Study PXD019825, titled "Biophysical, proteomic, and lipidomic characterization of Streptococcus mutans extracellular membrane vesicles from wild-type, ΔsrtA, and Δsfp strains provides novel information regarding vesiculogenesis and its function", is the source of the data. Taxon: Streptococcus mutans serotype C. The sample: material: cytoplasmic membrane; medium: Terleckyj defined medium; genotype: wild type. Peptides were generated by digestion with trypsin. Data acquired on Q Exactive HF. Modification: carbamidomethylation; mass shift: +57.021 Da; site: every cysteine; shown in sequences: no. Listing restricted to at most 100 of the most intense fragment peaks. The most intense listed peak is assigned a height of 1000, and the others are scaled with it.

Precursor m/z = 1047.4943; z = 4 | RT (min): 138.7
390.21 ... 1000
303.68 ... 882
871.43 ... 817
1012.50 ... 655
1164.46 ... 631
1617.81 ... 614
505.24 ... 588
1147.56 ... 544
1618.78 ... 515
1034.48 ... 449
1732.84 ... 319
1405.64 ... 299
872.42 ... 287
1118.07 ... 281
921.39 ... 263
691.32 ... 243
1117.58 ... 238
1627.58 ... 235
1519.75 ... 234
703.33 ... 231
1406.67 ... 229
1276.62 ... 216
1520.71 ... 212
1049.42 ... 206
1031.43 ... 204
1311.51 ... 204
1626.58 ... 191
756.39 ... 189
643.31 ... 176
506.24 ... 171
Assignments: 390.21 is y3; 505.24 is y4; 691.32 is y5; 1049.42 is y8; 1164.46 is y9; 1311.51 is y10; 1626.58 is y13; 1520.71 is y25(2+); 643.31 is b6; 756.39 is b7; 871.43 is b8; 1034.48 is b9; 1147.56 is b10; 1276.62 is b11; 1405.64 is b12; 703.33 is b12(2+); 1617.81 is b14; 1732.84 is b15; 1012.50 is b17(2+); 1117.58 is b19(2+); 1031.43 is y8-18; 1627.58 is y13 iso1
ID: RSAAEQIDYIEELVN[Deamidated]KYPIITIEDAM[Oxidation]DENDWDGWK (confidence 0.80); else RSAAEQIDYIEELVNKYPIITIEDAM[Oxidation]DENDWDGWK picked at isotope +1 (confidence 0.10)
Deamidation and a 13C precursor both add about 1 Da.
Protein match: Enolase (eno, Q8DTS9); Position in protein: 267-301; Protein's organism: Streptococcus mutans